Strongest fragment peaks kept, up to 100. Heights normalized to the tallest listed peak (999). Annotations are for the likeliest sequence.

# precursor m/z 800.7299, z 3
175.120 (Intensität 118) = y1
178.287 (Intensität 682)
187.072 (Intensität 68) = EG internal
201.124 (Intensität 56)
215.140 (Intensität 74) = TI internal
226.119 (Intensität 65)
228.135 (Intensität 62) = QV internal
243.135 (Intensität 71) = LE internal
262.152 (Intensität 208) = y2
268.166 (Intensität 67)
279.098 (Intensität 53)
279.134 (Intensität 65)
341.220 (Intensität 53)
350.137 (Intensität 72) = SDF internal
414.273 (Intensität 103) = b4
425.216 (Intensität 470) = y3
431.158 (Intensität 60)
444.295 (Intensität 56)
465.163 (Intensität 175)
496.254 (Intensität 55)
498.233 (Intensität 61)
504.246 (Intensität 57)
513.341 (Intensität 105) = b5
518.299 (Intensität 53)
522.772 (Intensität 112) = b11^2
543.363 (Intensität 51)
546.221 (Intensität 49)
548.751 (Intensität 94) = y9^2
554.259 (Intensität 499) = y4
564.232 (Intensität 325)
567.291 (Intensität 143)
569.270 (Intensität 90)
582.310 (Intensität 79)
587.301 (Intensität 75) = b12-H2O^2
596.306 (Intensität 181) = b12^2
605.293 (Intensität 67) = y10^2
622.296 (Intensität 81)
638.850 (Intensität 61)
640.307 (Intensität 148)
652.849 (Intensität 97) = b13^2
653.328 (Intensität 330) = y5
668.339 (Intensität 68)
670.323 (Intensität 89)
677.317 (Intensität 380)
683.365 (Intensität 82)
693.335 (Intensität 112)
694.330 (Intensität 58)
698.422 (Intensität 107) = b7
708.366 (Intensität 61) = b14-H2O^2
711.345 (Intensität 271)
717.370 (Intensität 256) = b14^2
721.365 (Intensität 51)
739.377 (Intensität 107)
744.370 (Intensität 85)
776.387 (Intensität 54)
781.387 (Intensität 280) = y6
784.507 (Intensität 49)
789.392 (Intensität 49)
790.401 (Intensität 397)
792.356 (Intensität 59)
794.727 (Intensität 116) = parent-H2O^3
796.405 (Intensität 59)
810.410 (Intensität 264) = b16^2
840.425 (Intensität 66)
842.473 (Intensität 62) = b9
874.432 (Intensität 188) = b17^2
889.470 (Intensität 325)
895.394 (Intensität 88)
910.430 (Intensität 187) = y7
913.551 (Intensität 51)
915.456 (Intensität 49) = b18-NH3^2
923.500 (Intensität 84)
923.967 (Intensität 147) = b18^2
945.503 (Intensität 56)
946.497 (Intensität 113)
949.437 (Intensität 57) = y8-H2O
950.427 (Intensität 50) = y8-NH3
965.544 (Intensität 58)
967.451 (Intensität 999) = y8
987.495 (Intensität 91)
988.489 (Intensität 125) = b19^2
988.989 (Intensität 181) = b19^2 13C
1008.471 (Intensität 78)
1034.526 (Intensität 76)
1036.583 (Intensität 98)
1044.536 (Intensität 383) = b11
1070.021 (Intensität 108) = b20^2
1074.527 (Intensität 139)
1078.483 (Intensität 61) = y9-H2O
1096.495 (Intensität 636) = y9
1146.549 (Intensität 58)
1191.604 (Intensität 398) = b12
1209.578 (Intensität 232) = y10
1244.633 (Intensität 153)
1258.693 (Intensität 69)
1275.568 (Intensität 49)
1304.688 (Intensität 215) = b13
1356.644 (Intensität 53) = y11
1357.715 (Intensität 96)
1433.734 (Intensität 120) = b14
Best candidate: KATIVNAGSSDFLEGEQVEYSR, probability 99%
Calculated mass: 2399.1605 Da
Matched intensity: 56%
From protein: DNA-directed RNA polymerase subunit beta' (rpoC, P0A8T8)
Organism: Escherichia coli
Precursor neutral mass: 2399.168 Da
Residues whose order the peaks leave open: K1-I4, N6-A7, G8-S9, S10-D11

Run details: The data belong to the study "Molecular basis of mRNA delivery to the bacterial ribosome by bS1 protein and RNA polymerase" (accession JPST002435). In terms of species, the sample is from Escherichia coli. The sample: fraction: peptide SEC fraction 9. Digestion of the proteins employed trypsin. The fragmentation method was HCD, and the measurements were made on Orbitrap Fusion Lumos.